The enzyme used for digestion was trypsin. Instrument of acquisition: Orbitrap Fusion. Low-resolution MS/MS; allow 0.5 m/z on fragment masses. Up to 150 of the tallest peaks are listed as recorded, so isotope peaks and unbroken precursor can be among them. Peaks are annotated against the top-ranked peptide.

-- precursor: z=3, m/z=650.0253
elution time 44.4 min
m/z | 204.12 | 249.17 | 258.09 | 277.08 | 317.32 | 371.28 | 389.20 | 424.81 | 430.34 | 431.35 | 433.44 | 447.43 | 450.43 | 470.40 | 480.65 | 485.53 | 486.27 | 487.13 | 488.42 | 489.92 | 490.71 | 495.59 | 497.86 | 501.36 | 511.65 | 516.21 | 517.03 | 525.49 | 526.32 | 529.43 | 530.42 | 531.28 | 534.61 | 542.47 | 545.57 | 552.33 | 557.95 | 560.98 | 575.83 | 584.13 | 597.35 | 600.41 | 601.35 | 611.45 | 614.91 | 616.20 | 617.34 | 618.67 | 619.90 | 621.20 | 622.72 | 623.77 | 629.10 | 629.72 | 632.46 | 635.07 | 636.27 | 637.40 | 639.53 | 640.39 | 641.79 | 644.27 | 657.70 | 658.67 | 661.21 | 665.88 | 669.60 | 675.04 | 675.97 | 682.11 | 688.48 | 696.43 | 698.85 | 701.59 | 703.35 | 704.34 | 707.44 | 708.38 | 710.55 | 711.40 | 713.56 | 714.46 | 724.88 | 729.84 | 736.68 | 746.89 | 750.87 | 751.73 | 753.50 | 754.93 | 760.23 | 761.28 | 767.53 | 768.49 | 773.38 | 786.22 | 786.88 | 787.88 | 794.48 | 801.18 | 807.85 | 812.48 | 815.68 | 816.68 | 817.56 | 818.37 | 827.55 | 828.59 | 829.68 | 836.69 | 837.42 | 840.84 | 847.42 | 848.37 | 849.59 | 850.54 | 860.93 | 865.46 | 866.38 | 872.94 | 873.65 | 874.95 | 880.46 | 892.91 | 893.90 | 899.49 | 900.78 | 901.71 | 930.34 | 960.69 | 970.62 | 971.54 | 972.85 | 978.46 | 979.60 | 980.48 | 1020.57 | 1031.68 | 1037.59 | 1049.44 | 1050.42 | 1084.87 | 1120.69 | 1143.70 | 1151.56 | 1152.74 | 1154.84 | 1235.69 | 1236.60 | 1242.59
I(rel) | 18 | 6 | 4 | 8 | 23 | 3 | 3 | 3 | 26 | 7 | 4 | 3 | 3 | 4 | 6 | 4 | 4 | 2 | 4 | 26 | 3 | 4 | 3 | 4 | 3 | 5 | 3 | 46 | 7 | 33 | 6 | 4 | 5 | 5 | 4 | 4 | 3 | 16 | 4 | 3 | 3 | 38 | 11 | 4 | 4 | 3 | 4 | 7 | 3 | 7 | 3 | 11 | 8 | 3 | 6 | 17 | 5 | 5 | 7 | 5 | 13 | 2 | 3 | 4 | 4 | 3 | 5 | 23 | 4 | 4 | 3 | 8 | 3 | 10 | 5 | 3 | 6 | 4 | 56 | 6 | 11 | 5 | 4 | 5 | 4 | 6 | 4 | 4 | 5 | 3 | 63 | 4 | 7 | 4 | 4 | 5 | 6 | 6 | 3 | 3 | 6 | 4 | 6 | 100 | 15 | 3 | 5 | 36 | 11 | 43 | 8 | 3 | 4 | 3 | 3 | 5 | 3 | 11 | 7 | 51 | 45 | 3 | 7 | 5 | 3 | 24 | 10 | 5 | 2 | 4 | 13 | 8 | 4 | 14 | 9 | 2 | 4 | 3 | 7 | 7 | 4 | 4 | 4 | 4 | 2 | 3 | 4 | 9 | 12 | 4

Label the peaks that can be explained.
204.12 y2, 317.32 y3, 430.34 y4, 529.43 y5, 600.41 y6, 713.56 y7, 828.59 y8, 899.49 y9, 970.62 y10, 1154.84 y12, 836.69 y17++, 277.08 b2, 707.44 b6, 794.48 b7, 865.46 b8, 978.46 b9, 489.92 b9++, 525.49 b10++, 560.98 b11++, 1235.69 b12, 675.04 b13++, 710.55 b14++, 760.23 b15++, 816.68 b16++, 872.94 b17++, 696.43 y7-NH3, 847.42 b8-H2O, 701.59 b14-H2O++, 249.17 a2, 431.35 y4 iso1, 530.42 y5 iso1, 601.35 y6 iso1, 714.46 y7 iso1, 829.68 y8 iso1, 866.38 b8 iso1, 971.54 y10 iso1, 979.60 b9 iso1

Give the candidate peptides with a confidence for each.
YITEEASALAADIAVLLGK 99%

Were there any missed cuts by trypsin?
Count: 0.